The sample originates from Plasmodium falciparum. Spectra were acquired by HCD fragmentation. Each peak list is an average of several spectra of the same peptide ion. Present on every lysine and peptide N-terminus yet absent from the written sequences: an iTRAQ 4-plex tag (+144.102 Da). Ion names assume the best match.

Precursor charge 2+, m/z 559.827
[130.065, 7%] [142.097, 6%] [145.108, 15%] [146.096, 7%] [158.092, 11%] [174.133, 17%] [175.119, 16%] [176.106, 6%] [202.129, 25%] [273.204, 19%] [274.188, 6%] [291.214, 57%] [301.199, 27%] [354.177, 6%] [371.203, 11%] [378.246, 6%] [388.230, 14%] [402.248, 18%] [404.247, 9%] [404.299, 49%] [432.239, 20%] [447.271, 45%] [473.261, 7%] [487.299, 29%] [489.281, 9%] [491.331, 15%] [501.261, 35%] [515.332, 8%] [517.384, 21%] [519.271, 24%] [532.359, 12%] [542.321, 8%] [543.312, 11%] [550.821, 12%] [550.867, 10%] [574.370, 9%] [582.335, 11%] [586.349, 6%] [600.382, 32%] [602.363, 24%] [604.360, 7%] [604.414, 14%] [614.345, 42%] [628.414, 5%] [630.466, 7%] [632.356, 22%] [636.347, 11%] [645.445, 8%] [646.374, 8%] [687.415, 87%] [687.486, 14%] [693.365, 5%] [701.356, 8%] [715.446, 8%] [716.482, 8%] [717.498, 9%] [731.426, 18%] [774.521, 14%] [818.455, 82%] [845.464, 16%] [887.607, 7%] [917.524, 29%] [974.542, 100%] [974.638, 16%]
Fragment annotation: [(175.12, "y1+ +R"), (274.19, "y2+ +V"), (388.23, "y3+ +N"), (487.30, "y4+ +V"), (600.38, "y5+ +L"), (687.42, "y6+ +S"), (818.46, "y7+ +M"), (917.52, "y8+ +V"), (202.13, "b1+ +G"), (301.20, "b2+ +V"), (432.24, "b3+ +M"), (519.27, "b4+ +S"), (632.36, "b5+ +L"), (731.43, "b6+ +V"), (845.46, "b7+ +N"), (158.09, "y1-NH3+"), (371.20, "y3-NH3+"), (501.26, "b4-H2O+"), (614.35, "b5-H2O+"), (273.20, "a2+"), (404.25, "a3+"), (604.36, "a5+"), (550.82, "precursor-H2O++"), (145.11, "tag ion")]
Proposed peptides:
1) GVMSLVNVR, probability 0.99
Calculated mass: 1117.6399 Da
Order not shown by the fragments: none